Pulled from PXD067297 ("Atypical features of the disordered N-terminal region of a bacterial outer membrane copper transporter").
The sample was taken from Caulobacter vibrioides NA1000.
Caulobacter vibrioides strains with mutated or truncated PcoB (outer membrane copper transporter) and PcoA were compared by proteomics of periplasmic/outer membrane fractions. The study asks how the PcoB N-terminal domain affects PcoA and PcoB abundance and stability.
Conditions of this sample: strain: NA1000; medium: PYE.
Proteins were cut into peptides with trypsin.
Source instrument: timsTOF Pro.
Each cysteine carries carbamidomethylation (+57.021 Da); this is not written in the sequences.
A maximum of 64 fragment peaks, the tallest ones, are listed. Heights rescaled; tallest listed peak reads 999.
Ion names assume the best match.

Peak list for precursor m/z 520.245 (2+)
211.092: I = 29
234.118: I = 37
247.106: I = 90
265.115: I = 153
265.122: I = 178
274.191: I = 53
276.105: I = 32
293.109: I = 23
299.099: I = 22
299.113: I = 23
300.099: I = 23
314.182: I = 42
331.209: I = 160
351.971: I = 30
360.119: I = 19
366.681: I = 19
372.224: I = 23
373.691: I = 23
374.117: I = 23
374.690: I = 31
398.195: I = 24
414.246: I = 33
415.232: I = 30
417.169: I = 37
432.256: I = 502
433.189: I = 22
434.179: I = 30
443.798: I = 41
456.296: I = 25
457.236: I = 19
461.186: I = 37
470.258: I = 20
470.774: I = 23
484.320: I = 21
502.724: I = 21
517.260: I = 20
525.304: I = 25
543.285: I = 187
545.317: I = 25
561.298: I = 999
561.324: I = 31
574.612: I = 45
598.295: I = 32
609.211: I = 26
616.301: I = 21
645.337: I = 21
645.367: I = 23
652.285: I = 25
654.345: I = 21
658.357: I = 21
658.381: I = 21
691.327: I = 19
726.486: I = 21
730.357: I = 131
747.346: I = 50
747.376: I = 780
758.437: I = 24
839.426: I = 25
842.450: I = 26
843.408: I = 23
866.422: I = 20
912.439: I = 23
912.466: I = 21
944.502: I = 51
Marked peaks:
y5+	561.30
y6+	747.38
y4+	432.26
y5-H2O+	543.29
y3+	331.21
a2+	265.12
y6-NH3+	730.36
y3-NH3+	314.18
b3-H2O+	461.19
y4-H2O+	414.25
y4-NH3+	415.23
b2+	293.11
Ranked matches:
  EYWETGVR 99%
PTMs: none
Formula: C47H66N12O15
Theoretical neutral mass: 1038.4771 Da
Cleavages seen: 4 of 7
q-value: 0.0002
Taxon: Caulobacter vibrioides